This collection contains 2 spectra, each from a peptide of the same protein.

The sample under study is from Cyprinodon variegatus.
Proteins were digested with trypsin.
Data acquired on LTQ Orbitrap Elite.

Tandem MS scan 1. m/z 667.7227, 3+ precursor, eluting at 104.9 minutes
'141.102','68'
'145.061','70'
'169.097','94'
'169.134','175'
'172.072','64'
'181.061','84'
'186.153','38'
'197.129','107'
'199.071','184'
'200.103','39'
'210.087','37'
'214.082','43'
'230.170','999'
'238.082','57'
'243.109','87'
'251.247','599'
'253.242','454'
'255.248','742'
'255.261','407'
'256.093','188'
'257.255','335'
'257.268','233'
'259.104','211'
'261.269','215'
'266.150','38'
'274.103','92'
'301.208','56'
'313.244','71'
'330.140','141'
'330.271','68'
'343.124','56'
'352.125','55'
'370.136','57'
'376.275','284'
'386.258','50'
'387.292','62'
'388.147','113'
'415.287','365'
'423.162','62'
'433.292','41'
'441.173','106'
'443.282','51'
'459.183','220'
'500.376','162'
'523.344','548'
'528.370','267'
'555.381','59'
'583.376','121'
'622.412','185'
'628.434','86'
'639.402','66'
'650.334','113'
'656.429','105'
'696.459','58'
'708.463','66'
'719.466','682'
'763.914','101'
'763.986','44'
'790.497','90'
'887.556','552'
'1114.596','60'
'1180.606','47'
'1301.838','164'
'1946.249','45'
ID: [Acetyl]-SSGNAQIGK[TMT6plex]PAPVFK[TMT6plex] (confidence 0.99)
Fragment annotation: 376.275 -> y1 +K[TMT6plex], 523.344 -> y2 +F, 622.412 -> y3 +V, 719.466 -> y4 +P, 790.497 -> y5 +A, 887.556 -> y6 +P, 1301.838 -> y8 +GK[TMT6plex], 274.103 -> b3 +[Acetyl]-SSG, 388.147 -> b4 +N, 459.183 -> b5 +A, 1114.596 -> b9, 199.071 -> b2-H2O, 256.093 -> b3-H2O, 370.136 -> b4-H2O, 441.173 -> b5-H2O, 243.109 -> int GNA, 259.104 -> int SGN, 266.150 -> int PAP, 330.140 -> int SGNA, 528.370 -> int IGK[TMT6plex], 583.376 -> int GK[TMT6plex]PA, 656.429 -> int QIGK[TMT6plex], 230.170 -> tag ion

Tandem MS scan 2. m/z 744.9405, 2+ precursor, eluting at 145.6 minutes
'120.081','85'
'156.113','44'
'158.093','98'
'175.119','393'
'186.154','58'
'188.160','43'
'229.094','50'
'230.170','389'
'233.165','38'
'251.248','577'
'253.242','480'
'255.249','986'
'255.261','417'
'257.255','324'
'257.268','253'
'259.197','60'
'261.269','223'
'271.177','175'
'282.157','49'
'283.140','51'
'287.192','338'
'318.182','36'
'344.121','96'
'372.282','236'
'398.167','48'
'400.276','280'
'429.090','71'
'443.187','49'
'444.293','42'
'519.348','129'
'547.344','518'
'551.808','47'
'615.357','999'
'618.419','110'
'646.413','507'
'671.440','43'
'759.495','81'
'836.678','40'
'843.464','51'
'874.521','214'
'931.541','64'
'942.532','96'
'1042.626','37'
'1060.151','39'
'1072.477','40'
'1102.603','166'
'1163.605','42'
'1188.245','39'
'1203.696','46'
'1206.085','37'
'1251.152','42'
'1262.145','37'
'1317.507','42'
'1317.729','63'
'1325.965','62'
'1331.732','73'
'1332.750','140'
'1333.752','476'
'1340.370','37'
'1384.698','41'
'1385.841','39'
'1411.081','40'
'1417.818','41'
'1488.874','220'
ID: [TMT6plex]-GLFVIDGNGVLR (confidence 0.99)
Fragment annotation: 175.119 -> y1 +R, 444.293 -> y4 +GVL, 615.357 -> y6 +GN, 843.464 -> y8 +ID, 942.532 -> y9 +V, 287.192 -> b1 +[TMT6plex]-G, 400.276 -> b2 +L, 547.344 -> b3 +F, 646.413 -> b4 +V, 759.495 -> b5 +I, 874.521 -> b6 +D, 931.541 -> b7 +G, 1102.603 -> b9 +NG, 158.093 -> y1-NH3, 271.177 -> y2-NH3, 259.197 -> a1, 372.282 -> a2, 519.348 -> a3, 618.419 -> a4, 1488.874 -> p, 229.094 -> int GNG, 344.121 -> int DGNG, 120.081 -> imm F, 230.170 -> tag ion

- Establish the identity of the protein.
  Peroxiredoxin-1 (A0A3Q2E1H5).

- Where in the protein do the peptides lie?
  SSGNAQIGKPAPVFK (2-16), GLFVIDGNGVLR (128-139).

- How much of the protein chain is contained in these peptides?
  14% of the protein: 27 of 197 residues.